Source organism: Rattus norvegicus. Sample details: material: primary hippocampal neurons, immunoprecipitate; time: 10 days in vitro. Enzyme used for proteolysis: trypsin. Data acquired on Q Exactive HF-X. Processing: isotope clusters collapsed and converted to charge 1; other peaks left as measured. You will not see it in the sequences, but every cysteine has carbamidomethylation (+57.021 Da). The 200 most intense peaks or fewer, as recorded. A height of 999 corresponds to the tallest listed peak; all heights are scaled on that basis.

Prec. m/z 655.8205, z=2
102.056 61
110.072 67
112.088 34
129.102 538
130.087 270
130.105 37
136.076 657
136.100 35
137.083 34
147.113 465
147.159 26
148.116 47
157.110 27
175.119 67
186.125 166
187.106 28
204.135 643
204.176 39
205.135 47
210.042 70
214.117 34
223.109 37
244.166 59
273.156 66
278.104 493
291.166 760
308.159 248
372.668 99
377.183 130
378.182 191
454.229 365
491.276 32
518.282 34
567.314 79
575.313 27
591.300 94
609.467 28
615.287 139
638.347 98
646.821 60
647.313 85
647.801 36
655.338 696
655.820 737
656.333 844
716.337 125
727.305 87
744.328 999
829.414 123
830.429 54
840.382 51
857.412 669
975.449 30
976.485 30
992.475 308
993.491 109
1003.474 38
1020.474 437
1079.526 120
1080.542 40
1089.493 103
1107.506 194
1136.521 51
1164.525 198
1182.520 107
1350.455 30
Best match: RENTNEIYSGK
Estimated confidence: near certain, 99%
Monoisotopic mass: 1309.6262 Da | Matched intensity: 68% | Protein match: Integrin beta-1 (Itgb1, P49134) | Residues: 542-552 | Organism: Rattus norvegicus | Residues the ladder does not order: R1-N5
Fragment matches: 102.06 is immonium E, 112.09 is immonium R-NH3, 129.10 is y1-H2O+, 130.09 is y1-NH3+, 130.11 is y1-H2O+ M+1, 136.08 is immonium Y, 147.11 is y1+, 148.12 is y1+ M+1, 186.13 is y2-H2O+, 187.11 is y2-NH3+, 204.14 is y2+, 273.16 is y3-H2O+, 291.17 is y3+, 372.67 is b6++, 454.23 is y4+, 567.31 is y5+, 615.29 is b5+, 646.82 is parent-H2O++, 647.31 is parent-NH3++, 655.82 is parent++, 716.34 is a6+, 727.31 is b6-NH3+, 744.33 is b6+, 829.41 is a7+, 840.38 is b7-NH3+, 857.41 is b7+, 992.48 is a8+, 1020.47 is b8+, 1089.49 is b9-H2O+, 1107.51 is b9+, 1136.52 is y10-H2O+, 1164.53 is b10+